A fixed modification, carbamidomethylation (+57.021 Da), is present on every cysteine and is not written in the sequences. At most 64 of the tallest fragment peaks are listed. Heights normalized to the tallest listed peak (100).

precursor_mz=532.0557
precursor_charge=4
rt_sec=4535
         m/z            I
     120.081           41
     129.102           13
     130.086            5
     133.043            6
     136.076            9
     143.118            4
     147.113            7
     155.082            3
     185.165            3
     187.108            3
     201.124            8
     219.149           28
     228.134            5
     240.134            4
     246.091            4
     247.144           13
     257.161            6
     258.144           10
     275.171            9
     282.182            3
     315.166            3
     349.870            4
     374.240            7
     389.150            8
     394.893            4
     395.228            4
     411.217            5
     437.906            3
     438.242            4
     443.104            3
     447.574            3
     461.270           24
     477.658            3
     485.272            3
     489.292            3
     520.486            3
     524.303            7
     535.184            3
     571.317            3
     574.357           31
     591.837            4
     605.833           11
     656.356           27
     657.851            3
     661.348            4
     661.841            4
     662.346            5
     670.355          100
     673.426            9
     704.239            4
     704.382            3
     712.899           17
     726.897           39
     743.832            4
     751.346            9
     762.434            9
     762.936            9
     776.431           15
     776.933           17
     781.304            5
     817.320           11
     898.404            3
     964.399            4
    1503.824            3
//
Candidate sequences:
1. FSRHHRILYELVLSVQK | 0.99
Chemical formula: C98H157N29O24
Theoretical neutral mass: 2124.1956 Da
Bond coverage: 10 of 16
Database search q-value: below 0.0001
Protein match: Xaa-Pro aminopeptidase 3 (LOC113494580, A0A7E5VKQ5)
Residues: 350-366
Precursor neutral mass: 2124.194 Da
Order not fixed by the main ion series: F1-R6
What each peak is: 147.11 = y1 +K | 275.17 = y2 +Q | 374.24 = y3 +V | 461.27 = y4 +S | 574.36 = y5 +L | 673.43 = y6 +V | 411.22 = b6++ | 524.30 = b8++ +IL | 349.87 = b8+++ | 605.83 = b9++ +Y | 670.36 = b10++ +E | 726.90 = b11++ +L | 776.43 = b12++ +V | 129.10 = y1-H2O | 130.09 = y1-NH3 | 257.16 = y2-H2O | 258.14 = y2-NH3 | 661.35 = b10-H2O++ | 661.84 = b10-NH3++ | 187.11 = internal SV | 201.12 = internal LS | 228.13 = internal VQ | 315.17 = internal SVQ | 120.08 = imm. F | 136.08 = imm. Y | 662.35 = b10-NH3++ isotope | 776.93 = b12++ isotope

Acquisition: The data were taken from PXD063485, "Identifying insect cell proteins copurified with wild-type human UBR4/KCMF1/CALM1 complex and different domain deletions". The sample was taken from Trichoplusia ni. Experimental condition: strain: High Five cells; material: purified recombinant human UBR4/KCMF1/CALM1 complex with copurified insect proteins; extract: HisTrap affinity and size-exclusion purification. The proteins underwent trypsin digestion. Run on Orbitrap Exploris 480, fragmented with HCD.